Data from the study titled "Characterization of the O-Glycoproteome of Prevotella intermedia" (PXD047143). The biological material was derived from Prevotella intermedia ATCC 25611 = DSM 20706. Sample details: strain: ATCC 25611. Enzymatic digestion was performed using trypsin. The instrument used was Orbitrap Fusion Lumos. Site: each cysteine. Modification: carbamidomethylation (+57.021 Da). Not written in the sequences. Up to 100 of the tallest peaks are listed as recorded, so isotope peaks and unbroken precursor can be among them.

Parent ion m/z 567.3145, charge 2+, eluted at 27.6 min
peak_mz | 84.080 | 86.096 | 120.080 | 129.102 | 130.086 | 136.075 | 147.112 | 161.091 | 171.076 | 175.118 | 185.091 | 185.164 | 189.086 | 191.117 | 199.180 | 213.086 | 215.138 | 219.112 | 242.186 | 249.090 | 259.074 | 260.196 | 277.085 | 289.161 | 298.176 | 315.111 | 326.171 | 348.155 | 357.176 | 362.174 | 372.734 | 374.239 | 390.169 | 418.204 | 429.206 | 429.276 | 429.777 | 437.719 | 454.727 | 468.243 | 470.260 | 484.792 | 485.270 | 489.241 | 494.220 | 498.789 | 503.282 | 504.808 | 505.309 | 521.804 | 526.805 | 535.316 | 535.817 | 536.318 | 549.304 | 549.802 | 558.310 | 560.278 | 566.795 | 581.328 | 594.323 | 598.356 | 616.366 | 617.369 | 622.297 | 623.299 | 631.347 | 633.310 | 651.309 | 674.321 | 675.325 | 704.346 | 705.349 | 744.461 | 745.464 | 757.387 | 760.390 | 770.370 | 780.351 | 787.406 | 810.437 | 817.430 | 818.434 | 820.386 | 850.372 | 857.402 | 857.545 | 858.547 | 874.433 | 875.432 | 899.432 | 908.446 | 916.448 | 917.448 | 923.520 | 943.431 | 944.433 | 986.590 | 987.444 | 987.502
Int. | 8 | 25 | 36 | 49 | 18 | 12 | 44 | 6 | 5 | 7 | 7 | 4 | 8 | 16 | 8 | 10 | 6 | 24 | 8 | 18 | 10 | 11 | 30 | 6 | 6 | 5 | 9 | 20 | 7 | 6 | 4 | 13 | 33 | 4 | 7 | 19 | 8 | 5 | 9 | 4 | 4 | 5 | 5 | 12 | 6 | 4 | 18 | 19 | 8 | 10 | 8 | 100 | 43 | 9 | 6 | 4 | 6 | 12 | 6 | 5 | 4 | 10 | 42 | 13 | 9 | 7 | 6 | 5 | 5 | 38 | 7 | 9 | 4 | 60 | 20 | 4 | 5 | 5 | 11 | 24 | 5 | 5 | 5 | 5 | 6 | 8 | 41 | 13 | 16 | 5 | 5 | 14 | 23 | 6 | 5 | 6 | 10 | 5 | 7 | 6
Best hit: M(ox)EIKIENLK
Certainty: 99%
Could also be: none
Monoisotopic mass: 1132.6162 Da
Precursor error: -1.5 ppm
Matched intensity: 60%
Backbone bonds with an ion: 8 of 8
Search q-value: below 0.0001
Peaks accounted for: [(84.080, "immonium K-NH3"), (86.096, "immonium L/I"), (129.102, "y1-H2O+"), (130.086, "y1-NH3+"), (147.112, "y1+"), (213.086, "b2-CH4SO+"), (242.186, "y2-H2O+"), (249.090, "a2+"), (259.074, "b2-H2O+"), (260.196, "y2+"), (277.085, "b2+"), (326.171, "b3-CH4SO+"), (357.176, "internal IEN"), (362.174, "a3+"), (372.734, "y6++"), (374.239, "y3+"), (390.169, "b3+"), (429.206, "b7-NH3++"), (429.276, "y7++"), (429.777, "y7++ 13C"), (437.719, "b7++"), (470.260, "internal IENL"), (484.792, "y8-H2O++"), (485.270, "y4-H2O+"), (503.282, "y4+"), (535.316, "precursor-CH4SO++"), (535.817, "precursor-CH4SO++ 13C"), (536.318, "precursor-CH4SO++ 13C2"), (558.310, "precursor-H2O++"), (598.356, "y5-H2O+"), (616.366, "y5+"), (617.369, "y5+ 13C"), (631.347, "b5+"), (744.461, "y6+"), (745.464, "y6+ 13C"), (760.390, "b6+"), (810.437, "b7-CH4SO+"), (857.402, "b7-NH3+"), (857.545, "y7+"), (858.547, "y7+ 13C"), (874.433, "b7+"), (875.432, "b7+ 13C"), (923.520, "b8-CH4SO+"), (986.590, "y8+")]